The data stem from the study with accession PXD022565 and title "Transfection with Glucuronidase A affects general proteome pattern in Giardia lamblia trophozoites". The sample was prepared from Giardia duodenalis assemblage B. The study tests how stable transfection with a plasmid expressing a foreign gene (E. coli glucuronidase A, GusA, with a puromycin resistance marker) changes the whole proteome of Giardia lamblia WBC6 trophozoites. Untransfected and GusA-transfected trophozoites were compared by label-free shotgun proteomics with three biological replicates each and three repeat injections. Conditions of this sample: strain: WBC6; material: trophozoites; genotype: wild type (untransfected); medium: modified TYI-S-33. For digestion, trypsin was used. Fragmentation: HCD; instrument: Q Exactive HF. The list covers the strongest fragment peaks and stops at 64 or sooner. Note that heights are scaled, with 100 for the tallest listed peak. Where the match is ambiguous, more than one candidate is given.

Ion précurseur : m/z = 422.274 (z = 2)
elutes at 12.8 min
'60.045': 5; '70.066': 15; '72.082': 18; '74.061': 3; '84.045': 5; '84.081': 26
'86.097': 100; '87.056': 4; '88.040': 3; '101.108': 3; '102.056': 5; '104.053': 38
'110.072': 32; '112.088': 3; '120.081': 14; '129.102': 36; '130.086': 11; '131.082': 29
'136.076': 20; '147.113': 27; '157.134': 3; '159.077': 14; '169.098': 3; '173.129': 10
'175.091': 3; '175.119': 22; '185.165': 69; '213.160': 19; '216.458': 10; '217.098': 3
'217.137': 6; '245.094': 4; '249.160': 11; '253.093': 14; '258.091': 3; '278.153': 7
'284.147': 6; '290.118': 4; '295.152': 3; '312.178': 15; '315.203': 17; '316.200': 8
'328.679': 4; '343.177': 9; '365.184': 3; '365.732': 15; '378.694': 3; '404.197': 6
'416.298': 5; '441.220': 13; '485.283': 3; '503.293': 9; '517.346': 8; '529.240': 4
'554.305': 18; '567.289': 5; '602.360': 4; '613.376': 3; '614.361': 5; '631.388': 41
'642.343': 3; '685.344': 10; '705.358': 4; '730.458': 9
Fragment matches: 147.113 = y1 +K, 416.298 = y3 +IR, 517.346 = y4 +T, 631.388 = y5 +N, 316.200 = y5^2+, 730.458 = y6 +V, 365.732 = y6^2+, 213.160 = b2 +IV, 129.102 = y1-H2O, 130.086 = y1-NH3, 613.376 = y5-H2O, 614.361 = y5-NH3, 185.165 = a2, 485.283 = internal NTIR, 72.082 = V immonium, 74.061 = T immonium, 84.081 = K-NH3 immonium, 86.097 = L/I immonium, 87.056 = N immonium, 101.108 = K immonium, 112.088 = R-NH3 immonium
Call: IVNTIRK [secure, 99%]
Modified residues: none
Elemental formula: C37H70N12O10
Matched intensity: 50%
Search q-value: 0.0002
Source protein: Heat shock protein HSP 90-alpha (QR46_2446, A0A132NU17)
Residues: 62-68
Protein's organism: Giardia duodenalis
Precursor neutral mass: 842.533 Da
Order not shown by the fragments: I5-R6
Further peaks fit a co-eluting peptide: SAMLEHR, 2+, precursor 422.21. Ions: 159.077 = b2, 175.119 = y1, 290.118 = b3, 312.178 = y2, 441.220 = y3, 554.305 = y4, 685.344 = y5